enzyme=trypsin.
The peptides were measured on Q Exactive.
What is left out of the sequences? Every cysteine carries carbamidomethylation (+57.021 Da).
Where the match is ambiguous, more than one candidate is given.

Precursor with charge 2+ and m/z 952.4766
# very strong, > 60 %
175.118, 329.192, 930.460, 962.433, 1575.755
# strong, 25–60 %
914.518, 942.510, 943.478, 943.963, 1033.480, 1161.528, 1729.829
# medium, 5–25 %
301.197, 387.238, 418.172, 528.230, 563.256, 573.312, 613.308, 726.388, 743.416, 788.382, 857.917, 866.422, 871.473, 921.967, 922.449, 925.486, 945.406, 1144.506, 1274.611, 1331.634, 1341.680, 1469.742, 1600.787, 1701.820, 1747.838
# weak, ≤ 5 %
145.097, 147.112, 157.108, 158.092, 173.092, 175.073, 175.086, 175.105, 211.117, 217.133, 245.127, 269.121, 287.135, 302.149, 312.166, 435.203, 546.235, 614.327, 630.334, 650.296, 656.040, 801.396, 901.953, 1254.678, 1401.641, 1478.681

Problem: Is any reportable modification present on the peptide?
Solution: No, there is none to report.

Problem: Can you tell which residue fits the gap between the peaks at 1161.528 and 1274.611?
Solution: A gap of 113.083 fits leucine or isoleucine (L/I), residue mass 113.084.

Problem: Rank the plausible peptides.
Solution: TARPFGIQAPGGTSQMER - 99%

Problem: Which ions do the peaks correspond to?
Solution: y1 = 175.118, y3 = 435.203, y4 = 563.256, y5 = 650.296, y9 = 962.433, y10 = 1033.480, y11 = 1161.528, y12 = 1274.611, y13 = 1331.634, y15 = 1575.755, y15 2+ = 788.382, y16 2+ = 866.422, y17 2+ = 901.953, b2 = 173.092, b3 = 329.192, b5 = 573.312, b6 = 630.334, b7 = 743.416, b8 = 871.473, b9 = 942.510, b14 = 1341.680, b15 = 1469.742, b16 = 1600.787, b17 = 1729.829, y1-H2O = 157.108, y1-NH3 = 158.092, y2-NH3 = 287.135, y3-NH3 = 418.172, y4-NH3 = 546.235, y9-NH3 = 945.406, y11-NH3 = 1144.506, y16-NH3 2+ = 857.917, b3-NH3 = 312.166, b6-NH3 = 613.308, b7-NH3 = 726.388, b9-NH3 = 925.486, a2 = 145.097, a3 = 301.197, a9 = 914.518, prec-H2O 2+ = 943.478, prec-NH3 2+ = 943.963, PF-CO internal = 217.133, PF internal = 245.127, PFG internal = 302.149, PFGIQA internal = 614.327

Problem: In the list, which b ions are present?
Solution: b2, b3, b5, b6, b7, b8, b9, b14, b15, b16 and b17.

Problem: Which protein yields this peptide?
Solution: N-deacetylase and N-sulfotransferase 1 (NDST1, F6PL92, Macaca mulatta), residues 483 to 500 (other genes whose proteins hold it: 2).

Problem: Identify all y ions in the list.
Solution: y1, y3, y4, y5, y9, y10, y11, y12, y13, y15, y16 and y17.

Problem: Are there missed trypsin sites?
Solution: Missed cleavages: none.